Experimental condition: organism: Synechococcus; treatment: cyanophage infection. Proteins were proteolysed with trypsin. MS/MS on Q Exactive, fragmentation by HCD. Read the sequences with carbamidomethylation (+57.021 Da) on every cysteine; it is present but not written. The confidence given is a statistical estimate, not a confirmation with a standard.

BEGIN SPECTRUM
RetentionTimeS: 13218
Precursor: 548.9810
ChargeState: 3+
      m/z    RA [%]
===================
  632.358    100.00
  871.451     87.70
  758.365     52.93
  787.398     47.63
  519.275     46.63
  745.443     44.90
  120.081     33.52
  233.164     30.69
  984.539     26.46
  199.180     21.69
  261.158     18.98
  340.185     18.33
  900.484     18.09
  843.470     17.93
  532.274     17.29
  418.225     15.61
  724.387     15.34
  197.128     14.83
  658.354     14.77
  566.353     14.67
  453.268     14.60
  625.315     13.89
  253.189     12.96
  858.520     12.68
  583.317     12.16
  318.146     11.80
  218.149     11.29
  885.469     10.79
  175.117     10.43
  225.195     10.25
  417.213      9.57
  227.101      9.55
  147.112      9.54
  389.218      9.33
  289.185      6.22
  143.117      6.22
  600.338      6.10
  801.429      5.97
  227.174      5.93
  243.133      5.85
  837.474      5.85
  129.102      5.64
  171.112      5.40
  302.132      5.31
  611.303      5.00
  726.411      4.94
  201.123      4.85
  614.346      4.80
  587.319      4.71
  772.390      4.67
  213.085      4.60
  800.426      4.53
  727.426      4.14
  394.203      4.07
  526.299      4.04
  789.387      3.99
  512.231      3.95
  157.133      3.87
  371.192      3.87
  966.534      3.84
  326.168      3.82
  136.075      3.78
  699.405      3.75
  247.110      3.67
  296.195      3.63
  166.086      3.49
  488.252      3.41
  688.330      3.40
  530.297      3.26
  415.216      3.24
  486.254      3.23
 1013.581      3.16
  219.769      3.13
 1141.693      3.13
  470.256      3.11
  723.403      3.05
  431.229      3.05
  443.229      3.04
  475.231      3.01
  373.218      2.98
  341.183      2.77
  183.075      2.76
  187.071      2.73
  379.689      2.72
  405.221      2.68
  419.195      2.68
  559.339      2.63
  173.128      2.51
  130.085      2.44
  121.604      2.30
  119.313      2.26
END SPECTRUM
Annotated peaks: y1 +K = 147.112, y2 +A = 218.149, y3 +A = 289.185, y4 +E = 418.225, y5 +T = 519.275, y6 +L = 632.358, y7 +I = 745.443, y8 +L = 858.520, b2 +VM(+15.99) = 247.110, b3 +A = 318.146, b4 +V = 417.213, b5 +L = 530.297, b6 +G = 587.319, b7 +A = 658.354, b8 +E = 787.398, b9 +L = 900.484, y1-H2O = 129.102, y1-NH3 = 130.085, y2-NH3 = 201.123, y6-H2O = 614.346, y7-H2O = 727.426, b8-CH4SO = 723.403, a4 = 389.218, int TEA = 302.132, int LGAE = 371.192, int LTEA = 415.216, int M(+15.99)AVL = 431.229
Peptide: VM(+15.99)AVLGAELILTEAAK (confident, 99%)
Calculated mass: 1643.9168 Da | Share of listed intensity explained: 39% | Cleavages seen: 14 of 15 | Neutral mass: 1643.921 Da | Stretches of unproven order: V1-M2